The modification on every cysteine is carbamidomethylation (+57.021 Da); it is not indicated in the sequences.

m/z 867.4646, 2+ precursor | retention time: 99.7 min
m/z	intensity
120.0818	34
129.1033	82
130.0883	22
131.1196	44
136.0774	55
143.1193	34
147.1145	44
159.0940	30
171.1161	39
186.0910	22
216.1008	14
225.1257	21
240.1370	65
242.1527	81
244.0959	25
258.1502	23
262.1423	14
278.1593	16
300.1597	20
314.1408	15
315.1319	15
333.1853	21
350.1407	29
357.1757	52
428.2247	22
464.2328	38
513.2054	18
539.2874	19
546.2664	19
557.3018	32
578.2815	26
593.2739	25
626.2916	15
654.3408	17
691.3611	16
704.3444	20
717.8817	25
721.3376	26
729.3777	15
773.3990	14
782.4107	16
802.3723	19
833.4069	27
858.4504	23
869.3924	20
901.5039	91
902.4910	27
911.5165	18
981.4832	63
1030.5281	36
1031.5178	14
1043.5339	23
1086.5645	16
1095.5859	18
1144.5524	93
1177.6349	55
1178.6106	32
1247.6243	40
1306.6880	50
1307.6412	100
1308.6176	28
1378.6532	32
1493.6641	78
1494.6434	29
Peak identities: 147.1145 is y1+ +K; 278.1593 is y2+ +M; 464.2328 is y3+ +W; 578.2815 is y4+ +N; 691.3611 is y5+ +L; 901.5039 is y7+ +PL; 1030.5281 is y8+ +E; 1177.6349 is y9+ +F; 717.8817 is y11++ +KE; 782.4107 is y12++ +E; 171.1161 is b2+ +AV; 300.1597 is b3+ +E; 557.3018 is b5+ +KE; 833.4069 is b7+ +FE; 1043.5339 is b9+ +PL; 129.1033 is y1-H2O+; 130.0883 is y1-NH3+; 773.3990 is y12-H2O++; 539.2874 is b5-H2O+; 143.1193 is a2+; 858.4504 is precursor-H2O++; 120.0818 is imm. F; 159.0940 is imm. W
Hits:
1. AVEKEFEPLLNWMK, 99%
Modifications: none
Elemental formula: C81H124N18O22S
Mass error: +16.6 ppm
Explained intensity: 36%
Backbone bonds with an ion: 10 of 13
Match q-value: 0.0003
Protein match: Endoplasmin (HSP90B1, P14625)
Protein positions: 610-623
Protein's organism: Homo sapiens
Neutral mass: 1732.915 Da
Cleavage: one end was not made by the enzyme
Stretches of unproven order: A1-V2, K4-E5, P8-L9

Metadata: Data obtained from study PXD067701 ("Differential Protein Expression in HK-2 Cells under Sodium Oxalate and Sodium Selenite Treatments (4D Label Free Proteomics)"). The sample comes from Homo sapiens. Sample conditions: strain: HK-2; material: cells. Digest: trypsin. Fragment spectra were generated by HCD and measured on Q Exactive.